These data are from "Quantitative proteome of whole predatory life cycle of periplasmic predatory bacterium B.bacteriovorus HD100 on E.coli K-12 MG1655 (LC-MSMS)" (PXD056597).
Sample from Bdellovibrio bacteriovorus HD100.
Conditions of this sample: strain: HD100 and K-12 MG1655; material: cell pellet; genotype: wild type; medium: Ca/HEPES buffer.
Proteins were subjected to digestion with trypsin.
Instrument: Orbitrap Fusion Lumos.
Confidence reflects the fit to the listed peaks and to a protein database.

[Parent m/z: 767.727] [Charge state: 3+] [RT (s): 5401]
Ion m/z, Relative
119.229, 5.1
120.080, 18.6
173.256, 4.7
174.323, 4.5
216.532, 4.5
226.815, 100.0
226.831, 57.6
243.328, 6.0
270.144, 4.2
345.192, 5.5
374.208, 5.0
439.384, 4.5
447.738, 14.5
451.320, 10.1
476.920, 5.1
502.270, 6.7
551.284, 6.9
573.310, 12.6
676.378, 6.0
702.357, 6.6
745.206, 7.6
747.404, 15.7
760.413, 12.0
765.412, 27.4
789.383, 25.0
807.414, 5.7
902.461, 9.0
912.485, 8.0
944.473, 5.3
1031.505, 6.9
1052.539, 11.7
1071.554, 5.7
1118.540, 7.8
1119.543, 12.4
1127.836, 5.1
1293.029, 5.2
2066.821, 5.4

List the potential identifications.
[TMTpro]-MDLTFASLSEISEAVNNR
Est. probability: 0.99
Runners-up: nothing close

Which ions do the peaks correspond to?
ion	m/z
y4	502.27
y5	573.31
y6	702.36
y7	789.38
y8	902.46
y9	1031.51
y10	1118.54
b2	551.28
b4	765.41
b5	912.49
b4-H2O	747.40
b7-H2O	1052.54
immonium F	120.08

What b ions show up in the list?
b2, b4 and b5.